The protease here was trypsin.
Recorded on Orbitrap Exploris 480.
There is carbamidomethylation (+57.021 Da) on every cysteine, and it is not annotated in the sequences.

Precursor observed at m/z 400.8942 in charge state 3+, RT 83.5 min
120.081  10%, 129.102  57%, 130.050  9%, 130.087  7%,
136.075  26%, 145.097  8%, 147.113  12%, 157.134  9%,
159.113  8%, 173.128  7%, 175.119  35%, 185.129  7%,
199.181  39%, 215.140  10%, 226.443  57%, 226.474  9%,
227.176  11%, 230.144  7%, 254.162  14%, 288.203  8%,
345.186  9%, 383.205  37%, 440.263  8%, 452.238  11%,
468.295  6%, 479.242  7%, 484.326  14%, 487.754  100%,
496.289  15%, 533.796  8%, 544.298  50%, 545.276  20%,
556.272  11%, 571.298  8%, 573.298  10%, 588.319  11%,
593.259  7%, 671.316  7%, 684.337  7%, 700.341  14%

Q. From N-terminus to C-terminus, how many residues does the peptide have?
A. It contains 10 residues.

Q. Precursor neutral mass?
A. Take the m/z, subtract 1.00728, multiply what remains by 3, and you get 1199.661 Da.

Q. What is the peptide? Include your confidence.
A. LLASVEERQR (99%)

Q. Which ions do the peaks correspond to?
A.
int LA-CO	157.134
y1	175.119
int LA	185.129
a2	199.181
b2	227.176
y3++	230.144
y7++	452.238
y8-NH3++	479.242
y8++	487.754
y9++	544.298
y4-NH3	571.298
y4	588.319
y5-NH3	700.341

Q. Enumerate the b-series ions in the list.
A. b2.

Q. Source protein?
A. EMILIN-1 (EMILIN1, Q9Y6C2), residues 329 to 338.

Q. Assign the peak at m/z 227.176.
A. What appears at m/z 227.176 is b2, namely the first 2 residues (LL), charge 1+.